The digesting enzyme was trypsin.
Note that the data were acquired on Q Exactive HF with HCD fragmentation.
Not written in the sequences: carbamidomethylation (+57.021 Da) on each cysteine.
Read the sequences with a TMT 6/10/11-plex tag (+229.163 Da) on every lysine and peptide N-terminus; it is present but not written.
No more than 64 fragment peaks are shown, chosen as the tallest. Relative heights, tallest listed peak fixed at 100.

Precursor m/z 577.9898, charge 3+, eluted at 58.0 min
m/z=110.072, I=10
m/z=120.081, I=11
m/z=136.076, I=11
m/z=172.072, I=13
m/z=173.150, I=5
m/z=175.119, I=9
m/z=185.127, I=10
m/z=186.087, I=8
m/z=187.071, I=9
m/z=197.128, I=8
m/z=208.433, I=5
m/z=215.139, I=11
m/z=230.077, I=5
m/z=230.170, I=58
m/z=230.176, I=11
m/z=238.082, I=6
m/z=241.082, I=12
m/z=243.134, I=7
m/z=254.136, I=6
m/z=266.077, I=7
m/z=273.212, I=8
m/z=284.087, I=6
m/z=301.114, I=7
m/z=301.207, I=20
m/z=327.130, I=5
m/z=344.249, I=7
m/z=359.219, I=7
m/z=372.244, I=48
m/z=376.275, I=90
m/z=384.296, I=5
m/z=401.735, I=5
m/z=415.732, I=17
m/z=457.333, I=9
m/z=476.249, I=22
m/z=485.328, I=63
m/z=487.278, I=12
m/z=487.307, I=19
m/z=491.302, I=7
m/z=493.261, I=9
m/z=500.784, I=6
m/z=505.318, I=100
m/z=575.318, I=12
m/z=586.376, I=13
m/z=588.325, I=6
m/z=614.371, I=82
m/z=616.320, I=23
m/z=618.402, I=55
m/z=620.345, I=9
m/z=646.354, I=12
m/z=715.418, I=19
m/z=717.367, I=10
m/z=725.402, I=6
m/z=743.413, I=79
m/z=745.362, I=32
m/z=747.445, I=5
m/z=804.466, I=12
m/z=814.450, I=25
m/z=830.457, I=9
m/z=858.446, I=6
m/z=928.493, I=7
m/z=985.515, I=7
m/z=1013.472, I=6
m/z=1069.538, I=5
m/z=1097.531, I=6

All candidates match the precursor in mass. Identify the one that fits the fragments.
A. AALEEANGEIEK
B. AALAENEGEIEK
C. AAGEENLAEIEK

A, which is AALEEANGEIEK. In terms of matched b and y ions, the counts are 13 for A, 10 for B and 7 for C.

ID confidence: 99%
Peak labels:
376.275 y1
505.318 y2
618.402 y3
747.445 y4
804.466 y5
301.207 b1
372.244 b2
485.328 b3
614.371 b4
743.413 b5
814.450 b6
928.493 b7
985.515 b8
487.307 y2-H2O
725.402 b5-H2O
1097.531 b9-NH3
273.212 a1
344.249 a2
457.333 a3
586.376 a4
715.418 a5
172.072 int NG
185.127 int AL
186.087 int AN
187.071 int GE
215.139 int LE-CO
243.134 int LE
301.114 int NGE
230.170 cleaved tag